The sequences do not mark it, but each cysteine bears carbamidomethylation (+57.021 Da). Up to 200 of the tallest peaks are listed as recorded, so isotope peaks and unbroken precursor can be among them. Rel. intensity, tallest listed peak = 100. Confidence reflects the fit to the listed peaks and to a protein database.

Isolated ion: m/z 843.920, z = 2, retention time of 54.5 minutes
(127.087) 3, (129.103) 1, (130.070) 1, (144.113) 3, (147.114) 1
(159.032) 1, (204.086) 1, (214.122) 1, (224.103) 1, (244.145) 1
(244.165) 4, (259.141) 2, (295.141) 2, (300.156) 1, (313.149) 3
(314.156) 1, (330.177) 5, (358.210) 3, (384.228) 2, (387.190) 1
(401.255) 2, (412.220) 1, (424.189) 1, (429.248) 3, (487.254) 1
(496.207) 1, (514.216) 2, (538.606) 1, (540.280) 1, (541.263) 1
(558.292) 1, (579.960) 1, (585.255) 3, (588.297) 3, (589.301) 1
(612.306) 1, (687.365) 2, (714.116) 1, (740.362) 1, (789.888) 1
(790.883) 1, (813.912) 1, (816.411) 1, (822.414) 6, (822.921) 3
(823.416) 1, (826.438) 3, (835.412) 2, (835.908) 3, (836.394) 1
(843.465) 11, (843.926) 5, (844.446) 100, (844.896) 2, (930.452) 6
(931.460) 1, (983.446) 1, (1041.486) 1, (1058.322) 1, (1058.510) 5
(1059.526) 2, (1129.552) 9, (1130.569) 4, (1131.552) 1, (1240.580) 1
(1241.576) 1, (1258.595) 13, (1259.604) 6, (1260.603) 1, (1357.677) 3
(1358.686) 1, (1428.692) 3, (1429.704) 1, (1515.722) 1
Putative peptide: [Carbamyl]-KSAVEAQNEVTENPK
Posterior probability: 98%
Modified residues: carbamylation on the N-terminus | Formula: C69H115N21O28 | Protein's organism: Homo sapiens | Measured neutral mass: 1685.825 Da
Annotation: y(1)-H2O 129.10 | a(1) 144.11 | y(1) 147.11 | y(2) 244.17 | b(2) 259.14 | AVE internal 300.16 | b(3)-NH3 313.15 | b(3) 330.18 | y(3) 358.21 | SAVE internal 387.19 | b(4)-NH3 412.22 | b(4) 429.25 | y(4) 487.25 | b(5)-H2O 540.28 | b(5)-NH3 541.26 | b(5) 558.29 | y(5) 588.30 | y(5) isotope 589.30 | b(6)-NH3 612.31 | y(6) 687.37 | b(7)-NH3 740.36 | y(7) 816.41 | prec-NH3 2+ 835.41 | prec-NH3 2+ isotope 835.91 | prec 2+ 843.93 | y(8) 930.45 | y(8) isotope 931.46 | b(9)-NH3 983.45 | y(9)-NH3 1041.49 | y(9) 1058.51 | y(10) 1129.55 | y(11)-H2O 1240.58 | y(11)-H2O isotope 1241.58 | y(11) 1258.60 | y(11) isotope 1259.60 | y(11) 2nd isotope 1260.60 | y(12) 1357.68 | y(12) isotope 1358.69 | y(13) 1428.69 | y(13) isotope 1429.70 | y(14) 1515.72

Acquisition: The specimen is from Homo sapiens. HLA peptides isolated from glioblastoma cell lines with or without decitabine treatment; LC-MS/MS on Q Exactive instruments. Experimental condition: material: glioblastoma cell line cells. Fragmentation mode: HCD.